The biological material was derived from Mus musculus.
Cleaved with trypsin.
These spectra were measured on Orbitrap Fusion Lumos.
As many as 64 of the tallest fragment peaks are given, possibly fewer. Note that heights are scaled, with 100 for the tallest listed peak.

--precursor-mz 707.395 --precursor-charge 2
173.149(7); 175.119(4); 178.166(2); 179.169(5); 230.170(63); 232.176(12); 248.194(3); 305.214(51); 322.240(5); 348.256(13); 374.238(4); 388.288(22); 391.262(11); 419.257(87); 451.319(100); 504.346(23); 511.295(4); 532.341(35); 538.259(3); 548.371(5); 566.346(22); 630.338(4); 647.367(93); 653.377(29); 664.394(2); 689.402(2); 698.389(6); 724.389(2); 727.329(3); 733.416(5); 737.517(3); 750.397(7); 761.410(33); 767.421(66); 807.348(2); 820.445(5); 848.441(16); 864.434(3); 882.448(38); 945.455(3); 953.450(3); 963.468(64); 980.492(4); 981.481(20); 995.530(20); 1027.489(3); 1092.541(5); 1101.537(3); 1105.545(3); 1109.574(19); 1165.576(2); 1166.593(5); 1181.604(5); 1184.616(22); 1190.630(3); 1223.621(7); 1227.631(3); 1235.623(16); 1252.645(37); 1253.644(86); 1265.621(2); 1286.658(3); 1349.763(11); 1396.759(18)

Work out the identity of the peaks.
  451.319 y1 +K(tmtpro)
  566.346 y2 +D
  653.377 y3 +S
  767.421 y4 +N
  882.448 y5 +D
  995.530 y6 +I
  419.257 b1 +(tmtpro)-N
  532.341 b2 +I
  647.367 b3 +D
  761.410 b4 +N
  848.441 b5 +S
  963.468 b6 +D
  750.397 y4-NH3
  864.434 y5-H2O
  630.338 b3-NH3
  945.455 b6-H2O
  391.262 a1
  504.346 a2
  733.416 a4
  820.445 a5
  698.389 p-H2O^2+
  305.214 cleaved tag

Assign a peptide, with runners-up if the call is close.
(tmtpro)-NIDNSDK(tmtpro), probability 99%

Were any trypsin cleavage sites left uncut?
Missed sites: 0.